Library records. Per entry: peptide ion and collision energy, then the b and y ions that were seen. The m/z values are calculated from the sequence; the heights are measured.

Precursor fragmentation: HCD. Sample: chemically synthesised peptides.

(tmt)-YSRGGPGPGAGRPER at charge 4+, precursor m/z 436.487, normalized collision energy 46
175.12 100 = y1
201.11 6 = y3++
279.16 2 = y4++
280.49 2 = y8+++
304.16 10 = y2
307.67 2 = y5++
318.69 8 = b3++
343.19 3 = y6++
347.20 3 = b4++
371.70 12 = y7++
375.71 28 = b5++
393.23 30 = b1
401.21 48 = y3
420.23 17 = y8++
424.23 8 = b6++
448.74 23 = y9++
452.75 48 = b7++
480.27 20 = b2
501.27 5 = b8++
525.78 3 = y11++
529.78 15 = b9++
554.29 15 = y12++
565.30 6 = b10++
742.40 3 = y7
896.47 4 = y9

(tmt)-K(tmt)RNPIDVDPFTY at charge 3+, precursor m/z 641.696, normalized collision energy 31
182.08 10 = y1
283.13 14 = y2
429.29 1 = b3++
527.25 2 = y4
591.87 20 = b6++
642.28 5 = y5
698.92 100 = b8++
747.45 19 = b9++
820.98 31 = b10++
871.50 4 = b11++

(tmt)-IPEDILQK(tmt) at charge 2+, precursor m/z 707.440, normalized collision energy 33
343.25 100 = b1
376.28 16 = y1
504.33 14 = y2
536.32 11 = y7++
569.35 3 = b3
617.42 11 = y3
684.38 16 = b4
730.50 17 = y4
797.46 3 = b5
845.53 5 = y5
910.54 2 = b6
974.57 1 = y6
1038.60 2 = b7
1071.62 61 = y7

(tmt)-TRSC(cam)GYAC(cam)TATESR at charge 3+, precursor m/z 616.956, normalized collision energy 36
175.12 30 = y1
244.16 8 = b2++
262.15 100 = y2
287.68 3 = b3++
331.22 2 = b1
367.69 5 = b4++
391.19 5 = y3
396.21 9 = b5++
412.68 3 = y7++
477.74 17 = b6++
492.24 18 = y4
513.26 17 = b7++
563.28 33 = y5
574.35 2 = b3
593.27 28 = b8++
643.79 32 = b9++
664.33 38 = y6
679.31 39 = b10++
729.84 29 = b11++
759.82 4 = y13++
791.40 3 = b5
794.36 51 = b12++
824.36 42 = y7
837.87 15 = b13++
895.39 34 = y8
954.47 5 = b6
1025.50 7 = b7
1058.46 5 = y9
1115.48 7 = y10
1185.53 3 = b8
1275.51 4 = y11
1286.58 2 = b9
1357.62 2 = b10
1362.54 4 = y12

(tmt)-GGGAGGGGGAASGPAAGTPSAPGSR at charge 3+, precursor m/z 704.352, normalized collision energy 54
175.12 32 = y1
262.15 4 = y2
287.19 15 = b1
319.17 3 = y3
344.21 11 = b2
401.23 38 = b3
416.23 35 = y4
472.27 53 = b4
487.26 6 = y5
529.29 40 = b5
574.29 11 = y6
586.31 35 = b6
643.34 26 = b7
671.35 24 = y7
700.36 42 = b8
757.38 100 = b9
828.42 24 = b10
829.42 19 = y9
899.45 9 = b11
900.45 11 = y10
971.49 4 = y11
986.49 3 = b12
1043.51 4 = b13
1068.54 3 = y12

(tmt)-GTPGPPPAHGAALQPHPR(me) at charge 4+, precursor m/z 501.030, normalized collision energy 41
189.13 13 = y1
260.65 3 = y4++
278.16 1 = y7+++
286.19 21 = y2
287.19 6 = b1
388.24 27 = b2
423.25 5 = y3
520.30 39 = y4
542.31 100 = b4
549.30 5 = y10++
549.80 17 = b10++
585.32 12 = b11++
620.84 10 = b12++
633.35 4 = y12++
639.37 2 = b5
648.36 6 = y5
681.87 5 = y13++
761.44 5 = y6
832.48 4 = y7
833.47 2 = b7
903.52 3 = y8
904.51 7 = b8
960.54 12 = y9
1168.63 1 = y11

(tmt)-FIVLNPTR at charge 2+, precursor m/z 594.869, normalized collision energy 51
175.12 65 = y1
276.17 3 = y2
373.22 18 = y3
377.24 100 = b1
487.26 5 = y4
490.32 97 = b2
589.39 61 = b3
600.35 5 = y5
699.41 4 = y6
702.48 13 = b4
812.50 3 = y7
816.52 3 = b5

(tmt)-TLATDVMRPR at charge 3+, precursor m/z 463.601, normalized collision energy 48
175.12 63 = y1
214.64 2 = y3++
272.17 68 = y2
280.16 8 = y4++
329.69 37 = y5++
331.22 100 = b1
428.27 2 = y3
437.73 1 = y7++
444.30 69 = b2
473.25 2 = y8++
515.34 29 = b3
529.79 1 = y9++
559.31 4 = y4
616.39 8 = b4
658.38 4 = y5
731.41 17 = b5
773.41 1 = y6
874.46 1 = y7
945.49 2 = y8

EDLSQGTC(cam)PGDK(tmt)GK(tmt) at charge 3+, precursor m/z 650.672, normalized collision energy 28
245.08 14 = b2
358.16 9 = b3
376.28 24 = y1
395.78 6 = y3++
433.30 6 = y2
445.19 5 = b4
481.81 4 = y5++
530.33 88 = y6++
573.25 3 = b5
610.35 37 = y7++
660.87 18 = y8++
689.38 100 = y9++
753.41 31 = y10++
796.93 37 = y11++
853.47 4 = y12++